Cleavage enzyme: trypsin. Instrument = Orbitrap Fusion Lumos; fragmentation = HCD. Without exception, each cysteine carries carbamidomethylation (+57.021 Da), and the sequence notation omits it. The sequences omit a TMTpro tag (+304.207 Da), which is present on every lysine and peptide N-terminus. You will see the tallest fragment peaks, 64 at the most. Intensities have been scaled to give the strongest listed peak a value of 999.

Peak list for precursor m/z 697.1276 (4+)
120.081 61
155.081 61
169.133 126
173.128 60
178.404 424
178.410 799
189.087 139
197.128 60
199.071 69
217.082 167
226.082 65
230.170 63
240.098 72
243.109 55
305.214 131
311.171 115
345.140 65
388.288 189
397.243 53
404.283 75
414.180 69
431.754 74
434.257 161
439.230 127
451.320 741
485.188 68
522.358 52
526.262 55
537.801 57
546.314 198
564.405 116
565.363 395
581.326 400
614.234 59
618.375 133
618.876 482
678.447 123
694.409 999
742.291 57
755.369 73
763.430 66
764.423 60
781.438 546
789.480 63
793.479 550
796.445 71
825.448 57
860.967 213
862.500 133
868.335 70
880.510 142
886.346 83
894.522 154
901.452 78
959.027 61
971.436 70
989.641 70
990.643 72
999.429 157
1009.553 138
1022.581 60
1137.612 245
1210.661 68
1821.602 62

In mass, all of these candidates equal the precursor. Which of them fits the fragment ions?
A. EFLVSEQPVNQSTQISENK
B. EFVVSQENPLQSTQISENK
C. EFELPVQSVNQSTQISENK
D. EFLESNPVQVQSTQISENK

The answer is EFLVSEQPVNQSTQISENK, option A.

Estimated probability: 99%
Matched peaks: 120.081 (Imm-F), 169.133 (int. PV-CO), 189.087 (int. ST), 197.128 (int. PV), 199.071 (int. SE-H2O), 217.082 (int. SE), 243.109 (int. NQ), 305.214 (cleaved tag), 311.171 (int. PVN), 345.140 (int. SEQ), 434.257 (b1+), 439.230 (int. QPVN), 451.320 (y1+), 526.262 (int. PVNQS), 565.363 (y2+), 581.326 (b2+), 694.409 (b3+), 763.430 (y4-H2O+), 781.438 (y4+), 793.479 (b4+), 862.500 (b5-H2O+), 880.510 (b5+), 894.522 (y5+), 1009.553 (b6+), 1022.581 (y6+), 1137.612 (b7+), 1210.661 (y8+)